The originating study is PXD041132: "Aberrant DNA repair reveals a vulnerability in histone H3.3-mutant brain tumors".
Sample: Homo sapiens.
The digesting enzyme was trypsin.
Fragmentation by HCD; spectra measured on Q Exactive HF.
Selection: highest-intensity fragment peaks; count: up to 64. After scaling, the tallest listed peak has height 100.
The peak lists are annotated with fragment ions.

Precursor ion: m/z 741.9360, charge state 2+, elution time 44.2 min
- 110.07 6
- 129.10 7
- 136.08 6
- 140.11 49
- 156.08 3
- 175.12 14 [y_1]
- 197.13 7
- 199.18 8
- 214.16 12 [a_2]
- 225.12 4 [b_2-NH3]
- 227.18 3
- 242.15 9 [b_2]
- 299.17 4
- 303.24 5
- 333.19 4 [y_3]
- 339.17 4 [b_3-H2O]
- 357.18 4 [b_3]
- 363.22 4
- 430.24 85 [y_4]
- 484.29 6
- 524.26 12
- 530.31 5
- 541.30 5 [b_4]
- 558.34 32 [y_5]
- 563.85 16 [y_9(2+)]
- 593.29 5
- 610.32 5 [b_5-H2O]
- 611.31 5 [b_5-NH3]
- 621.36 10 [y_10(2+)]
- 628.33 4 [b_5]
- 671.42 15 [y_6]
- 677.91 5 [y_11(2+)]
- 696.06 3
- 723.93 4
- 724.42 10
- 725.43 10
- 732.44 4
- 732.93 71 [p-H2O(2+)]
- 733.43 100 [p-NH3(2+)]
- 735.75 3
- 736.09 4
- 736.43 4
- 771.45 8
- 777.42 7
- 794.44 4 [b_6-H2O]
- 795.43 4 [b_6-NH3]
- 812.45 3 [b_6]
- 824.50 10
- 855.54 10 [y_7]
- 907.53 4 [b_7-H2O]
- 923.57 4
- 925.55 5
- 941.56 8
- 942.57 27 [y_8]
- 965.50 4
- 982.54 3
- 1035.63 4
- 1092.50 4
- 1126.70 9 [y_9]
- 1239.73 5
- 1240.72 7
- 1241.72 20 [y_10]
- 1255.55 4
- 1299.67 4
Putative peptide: QLDK(prop)SK(prop)LKPGTR, 90%
Modifications: propionylation on K4 and propionylation on K6
Calculated mass: 1481.8566 Da
Bonds covered: 10 of 11
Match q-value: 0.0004
Source protein: 26S proteasome regulatory subunit 10B (PSMC6, P62333)
Position in protein: 86-97
Protein's organism: Homo sapiens
Observed mass: 1481.857 Da